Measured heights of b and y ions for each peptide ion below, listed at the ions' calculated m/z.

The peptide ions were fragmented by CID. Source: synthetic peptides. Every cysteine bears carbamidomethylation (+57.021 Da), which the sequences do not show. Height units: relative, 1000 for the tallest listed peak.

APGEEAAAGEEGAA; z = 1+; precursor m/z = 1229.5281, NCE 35
484.2038 ... 160 b5+
555.2409 ... 140 b6+
604.2573 ... 30 y7+
626.2780 ... 250 b7+
675.2944 ... 40 y8+
697.3151 ... 330 b8+
746.3315 ... 70 y9+
754.3366 ... 80 b9+
875.3741 ... 40 y10+
883.3792 ... 370 b10+
1012.4218 ... 640 b11+
1061.4382 ... 130 y12+
1069.4432 ... 260 b12+
1140.4803 ... 1000 b13+
1158.4910 ... 50 y13+

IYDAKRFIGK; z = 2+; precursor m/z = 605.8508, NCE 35
204.1343 ... 125 y2+
277.1547 ... 250 b2+
392.1816 ... 500 b3+
410.2636 ... 750 y7++
467.7771 ... 750 y8++
504.2873 ... 250 b8++
532.7980 ... 250 b9++
549.3087 ... 1000 y9++
620.3879 ... 500 y5+
748.4828 ... 375 y6+
819.5200 ... 500 y7+
894.4832 ... 250 b7+
934.5469 ... 750 y8+
1007.5673 ... 625 b8+
1064.5887 ... 375 b9+

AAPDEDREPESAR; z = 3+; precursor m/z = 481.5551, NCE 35
442.6909 ... 20 b8++
544.7520 ... 20 y9++
559.2834 ... 20 y5+
602.2654 ... 20 y10++
650.7918 ... 1000 y11++

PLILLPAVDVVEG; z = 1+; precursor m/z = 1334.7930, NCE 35
437.3122 ... 70 b4+
550.3963 ... 120 b5+
617.3141 ... 20 y6+
647.4490 ... 20 b6+
718.4861 ... 70 b7+
785.4039 ... 510 y8+
817.5546 ... 220 b8+
898.4880 ... 110 y9+
932.5815 ... 160 b9+
1011.5721 ... 30 y10+
1031.6499 ... 510 b10+
1124.6561 ... 20 y11+
1130.7184 ... 640 b11+
1259.7610 ... 1000 b12+

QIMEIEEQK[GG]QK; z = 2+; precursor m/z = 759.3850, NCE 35
242.1499 ... 170 b2+
275.1714 ... 60 y2+
373.1904 ... 100 b3+
387.7089 ... 70 y5++
502.2330 ... 260 b4+
508.7722 ... 50 y7++
517.3093 ... 620 y3+
573.2935 ... 120 y8++
615.3171 ... 140 b5+
622.3030 ... 40 b9++
638.8137 ... 260 y9++
645.3679 ... 740 y4+
686.3323 ... 110 b10++
695.3558 ... 300 y10++
744.3597 ... 210 b6+
774.4105 ... 490 y5+
873.4022 ... 140 b7+
903.4531 ... 1000 y6+
1001.4608 ... 110 b8+
1016.5371 ... 550 y7+
1145.5797 ... 220 y8+
1243.5988 ... 60 b9+
1276.6201 ... 410 y9+
1371.6573 ... 120 b10+
1389.7042 ... 20 y10+

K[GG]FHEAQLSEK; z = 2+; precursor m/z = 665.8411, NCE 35
276.1554 ... 130 y2+
338.1872 ... 10 y6++
363.1874 ... 250 y3+
364.1797 ... 10 b5++
390.2136 ... 330 b2+
428.2090 ... 30 b6++
471.2380 ... 200 y8++
476.2715 ... 140 y4+
484.7511 ... 50 b7++
527.2725 ... 200 b3+
528.2671 ... 70 b8++
544.7722 ... 70 y9++
592.7884 ... 90 b9++
604.3301 ... 100 y5+
656.3151 ... 510 b4+
675.3672 ... 260 y6+
727.3522 ... 90 b5+
804.4098 ... 360 y7+
855.4108 ... 170 b6+
941.4687 ... 1000 y8+
968.4948 ... 290 b7+
1055.5269 ... 130 b8+
1088.5371 ... 100 y9+
1184.5695 ... 220 b9+